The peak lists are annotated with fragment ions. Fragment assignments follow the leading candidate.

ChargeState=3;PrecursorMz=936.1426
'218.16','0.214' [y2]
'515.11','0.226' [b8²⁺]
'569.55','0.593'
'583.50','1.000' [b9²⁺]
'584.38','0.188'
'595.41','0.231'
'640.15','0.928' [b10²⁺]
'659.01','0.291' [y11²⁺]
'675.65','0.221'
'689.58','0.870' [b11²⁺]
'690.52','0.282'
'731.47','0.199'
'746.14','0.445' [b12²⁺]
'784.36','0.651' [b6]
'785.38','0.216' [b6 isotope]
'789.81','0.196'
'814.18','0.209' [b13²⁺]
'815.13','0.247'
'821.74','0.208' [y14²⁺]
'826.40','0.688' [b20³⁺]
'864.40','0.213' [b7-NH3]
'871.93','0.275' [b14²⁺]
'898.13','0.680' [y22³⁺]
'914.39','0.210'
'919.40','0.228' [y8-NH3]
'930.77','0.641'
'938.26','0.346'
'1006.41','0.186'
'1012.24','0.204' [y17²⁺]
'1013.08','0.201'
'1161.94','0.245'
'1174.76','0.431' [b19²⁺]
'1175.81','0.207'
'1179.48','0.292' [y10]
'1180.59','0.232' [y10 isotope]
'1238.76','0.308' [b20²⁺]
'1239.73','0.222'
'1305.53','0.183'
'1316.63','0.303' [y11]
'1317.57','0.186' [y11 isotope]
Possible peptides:
- DRVYIHPFHLVIHNESTC(+57.02)EQLAK [99%]
Mods: carbamidomethylation on C18
Molecular formula: C125H192N36O36S
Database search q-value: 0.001
From protein: Angiotensinogen (AGT, P01019)
Organism: Homo sapiens
Neutral mass: 2805.406 Da

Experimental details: The sample is from Homo sapiens. Sample conditions: material: cerebrospinal fluid; clinical group: non-pregnant. Cleaved with trypsin. The spectra come from Orbitrap Fusion Lumos, and fragmentation was by HCD. MS2 resolution: low (0.5 m/z tolerance).